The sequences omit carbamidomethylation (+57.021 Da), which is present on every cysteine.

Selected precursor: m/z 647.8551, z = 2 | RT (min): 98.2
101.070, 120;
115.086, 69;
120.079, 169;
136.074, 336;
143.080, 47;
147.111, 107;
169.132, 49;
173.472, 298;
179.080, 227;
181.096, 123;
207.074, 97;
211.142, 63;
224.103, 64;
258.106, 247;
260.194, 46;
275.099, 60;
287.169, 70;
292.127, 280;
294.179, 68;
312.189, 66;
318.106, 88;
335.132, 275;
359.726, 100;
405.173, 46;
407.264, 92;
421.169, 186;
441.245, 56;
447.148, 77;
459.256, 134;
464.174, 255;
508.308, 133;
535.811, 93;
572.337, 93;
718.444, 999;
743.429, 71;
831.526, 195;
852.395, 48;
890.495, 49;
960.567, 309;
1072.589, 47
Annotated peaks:
718.444 y6
136.074 imm Y
960.567 y8
335.132 b2
464.174 b3
258.106 int(QE)
179.080 a1
831.526 y7
120.079 imm F
459.256 int(PLTF)
508.308 y4
101.070 imm Q
147.111 y1
359.726 y6^2
207.074 b1
535.811 y9-H2O^2
572.337 int(PLTFI)
407.264 y3
318.106 b2-NH3
447.148 b3-NH3
294.179 int(PLT-H2O)
312.189 int(PLT)
211.142 int(IP)
260.194 y2
Match: [+43.0058]-YQEIPLTFIK, probability 0.85 or something else, probability 0.15
Calculated mass: 1293.6969 Da
Residues whose order the peaks leave open: P5-L6

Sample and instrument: Organism(s): Labeo rohita. Sample details: material: intestine tissue; treatment: vehicle (PBS injection); time: 48 hours post infection. Proteins were subjected to digestion with trypsin. Precursors were fragmented using HCD; instrument: Orbitrap Fusion.